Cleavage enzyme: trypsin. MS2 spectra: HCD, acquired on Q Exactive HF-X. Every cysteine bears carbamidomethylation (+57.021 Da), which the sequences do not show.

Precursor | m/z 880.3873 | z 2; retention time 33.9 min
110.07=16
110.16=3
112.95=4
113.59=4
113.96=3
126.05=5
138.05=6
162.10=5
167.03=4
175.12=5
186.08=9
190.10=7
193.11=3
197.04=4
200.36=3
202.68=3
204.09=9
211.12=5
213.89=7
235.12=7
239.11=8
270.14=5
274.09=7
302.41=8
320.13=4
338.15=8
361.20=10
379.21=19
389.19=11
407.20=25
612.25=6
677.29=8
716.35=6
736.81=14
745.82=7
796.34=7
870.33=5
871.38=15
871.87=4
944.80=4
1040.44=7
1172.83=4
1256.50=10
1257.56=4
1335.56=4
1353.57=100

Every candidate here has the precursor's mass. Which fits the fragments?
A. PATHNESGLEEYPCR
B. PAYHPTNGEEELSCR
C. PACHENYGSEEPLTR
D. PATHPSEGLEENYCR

Selected: D, PATHPSEGLEENYCR.

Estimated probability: 99%
Assigned peaks: 175.12 (y1), 612.25 (y4), 870.33 (y6), 1040.44 (y8), 1256.50 (y10), 1353.57 (y11), 677.29 (y11++), 745.82 (y12++), 796.34 (y13++), 270.14 (b3), 407.20 (b4), 1335.56 (y11-H2O), 736.81 (y12-H2O++), 389.19 (b4-H2O), 379.21 (a4), 871.38 (parent-H2O++), 871.87 (parent-NH3++), 211.12 (internal TH-CO), 235.12 (internal HP), 239.11 (internal TH), 110.07 (Imm-H)